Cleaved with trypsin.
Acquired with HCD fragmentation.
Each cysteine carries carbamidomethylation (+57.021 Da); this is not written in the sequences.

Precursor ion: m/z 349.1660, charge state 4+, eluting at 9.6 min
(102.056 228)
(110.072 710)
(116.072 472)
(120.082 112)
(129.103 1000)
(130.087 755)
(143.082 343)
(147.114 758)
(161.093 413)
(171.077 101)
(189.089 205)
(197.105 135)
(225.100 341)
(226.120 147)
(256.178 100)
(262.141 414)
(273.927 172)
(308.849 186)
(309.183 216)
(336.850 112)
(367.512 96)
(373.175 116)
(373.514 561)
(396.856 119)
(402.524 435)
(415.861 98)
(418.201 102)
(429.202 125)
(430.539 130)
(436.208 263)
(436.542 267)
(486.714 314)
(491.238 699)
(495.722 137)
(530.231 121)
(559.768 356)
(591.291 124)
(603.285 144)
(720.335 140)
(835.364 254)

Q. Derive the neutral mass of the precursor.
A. That works out to 1392.635 Da: (m/z − 1.00728) × 4.

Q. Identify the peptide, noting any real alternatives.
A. STSHFRTGEEDK (0.99)

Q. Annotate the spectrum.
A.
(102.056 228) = immonium E
(110.072 710) = immonium H
(116.072 472) = ?
(120.082 112) = immonium F
(129.103 1000) = y1-H2O
(130.087 755) = y1-NH3
(143.082 343) = ?
(147.114 758) = y1
(161.093 413) = a2
(171.077 101) = b2-H2O
(189.089 205) = b2
(197.105 135) = internal SH-CO
(225.100 341) = internal SH
(226.120 147) = ?
(256.178 100) = ?
(262.141 414) = y2
(273.927 172) = ?
(308.849 186) = ?
(309.183 216) = ?
(336.850 112) = ?
(367.512 96) = ?
(373.175 116) = y3-H2O
(373.514 561) = y9³⁺
(396.856 119) = ?
(402.524 435) = y10³⁺
(415.861 98) = ?
(418.201 102) = ?
(429.202 125) = b8-NH3²⁺
(430.539 130) = ?
(436.208 263) = y11³⁺
(436.542 267) = y11³⁺ 13C
(486.714 314) = ?
(491.238 699) = y8²⁺
(495.722 137) = ?
(530.231 121) = ?
(559.768 356) = y9²⁺
(591.291 124) = ?
(603.285 144) = y10²⁺
(720.335 140) = ?
(835.364 254) = ?

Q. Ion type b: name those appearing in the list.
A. b2.

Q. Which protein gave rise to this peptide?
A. Small acidic protein (SMAP, O00193), residues 63 to 74.

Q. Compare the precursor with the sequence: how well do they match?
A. Calculation gives m/z 349.1640, hence an error of +5.7 ppm.